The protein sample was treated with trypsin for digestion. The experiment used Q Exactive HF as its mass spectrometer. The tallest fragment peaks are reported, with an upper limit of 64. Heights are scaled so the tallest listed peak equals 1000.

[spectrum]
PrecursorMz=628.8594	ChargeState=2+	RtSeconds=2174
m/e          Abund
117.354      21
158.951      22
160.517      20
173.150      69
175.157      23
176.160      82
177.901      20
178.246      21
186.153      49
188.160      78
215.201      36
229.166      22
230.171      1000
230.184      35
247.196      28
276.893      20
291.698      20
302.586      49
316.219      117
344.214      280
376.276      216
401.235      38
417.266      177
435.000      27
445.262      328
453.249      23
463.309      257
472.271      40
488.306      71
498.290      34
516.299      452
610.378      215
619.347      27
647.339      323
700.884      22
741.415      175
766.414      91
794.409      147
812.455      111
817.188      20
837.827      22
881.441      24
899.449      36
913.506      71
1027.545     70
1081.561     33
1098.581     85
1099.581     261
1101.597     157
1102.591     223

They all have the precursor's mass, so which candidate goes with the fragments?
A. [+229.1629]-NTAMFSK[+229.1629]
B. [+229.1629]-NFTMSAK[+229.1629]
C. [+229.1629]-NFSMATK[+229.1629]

A - [+229.1629]-NTAMFSK[+229.1629]. b and y ions matched to peaks: 12 for A, 4 for B and 4 for C.

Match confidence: 99%
Matched peaks:
| m/z | ion |
|---|---|
| 376.276 | y1 |
| 463.309 | y2 |
| 610.378 | y3 |
| 741.415 | y4 |
| 812.455 | y5 |
| 913.506 | y6 |
| 344.214 | b1 |
| 445.262 | b2 |
| 516.299 | b3 |
| 647.339 | b4 |
| 794.409 | b5 |
| 881.441 | b6 |
| 498.290 | b3-H2O |
| 316.219 | a1 |
| 417.266 | a2 |
| 488.306 | a3 |
| 619.347 | a4 |
| 766.414 | a5 |
| 230.171 | tag ion |